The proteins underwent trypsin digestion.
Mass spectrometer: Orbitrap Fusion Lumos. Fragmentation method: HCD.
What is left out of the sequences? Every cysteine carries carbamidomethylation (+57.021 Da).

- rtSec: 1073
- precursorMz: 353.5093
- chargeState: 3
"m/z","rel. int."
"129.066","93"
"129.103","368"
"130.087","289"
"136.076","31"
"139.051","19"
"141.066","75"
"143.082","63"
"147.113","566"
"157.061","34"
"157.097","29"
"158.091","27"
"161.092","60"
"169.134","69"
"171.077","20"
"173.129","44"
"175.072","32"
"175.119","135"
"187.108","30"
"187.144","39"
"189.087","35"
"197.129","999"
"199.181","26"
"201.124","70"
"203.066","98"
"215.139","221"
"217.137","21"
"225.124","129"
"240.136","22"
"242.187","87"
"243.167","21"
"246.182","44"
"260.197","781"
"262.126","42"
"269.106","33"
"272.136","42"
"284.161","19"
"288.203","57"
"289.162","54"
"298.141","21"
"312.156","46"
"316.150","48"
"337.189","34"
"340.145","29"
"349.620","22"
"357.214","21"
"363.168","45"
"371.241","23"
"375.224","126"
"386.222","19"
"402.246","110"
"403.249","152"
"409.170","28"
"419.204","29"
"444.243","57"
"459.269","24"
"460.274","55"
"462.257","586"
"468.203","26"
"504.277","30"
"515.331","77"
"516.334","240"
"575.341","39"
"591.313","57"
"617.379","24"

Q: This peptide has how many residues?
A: It contains 10 residues.

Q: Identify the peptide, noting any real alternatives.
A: AMHAGMDVVK
Certainty: 99%

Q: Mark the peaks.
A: 129.103 y1-H2O | 130.087 y1-NH3 | 147.113 y1 | 173.129 y3^2 | 246.182 y2 | 340.145 b3 | 460.274 y4 | 468.203 b5 | 591.313 y5

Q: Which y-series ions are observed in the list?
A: y1, y2, y3, y4 and y5.

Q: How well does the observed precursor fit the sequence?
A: Expected m/z 353.5089; deviation +1.1 ppm.

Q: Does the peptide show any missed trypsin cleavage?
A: There are none.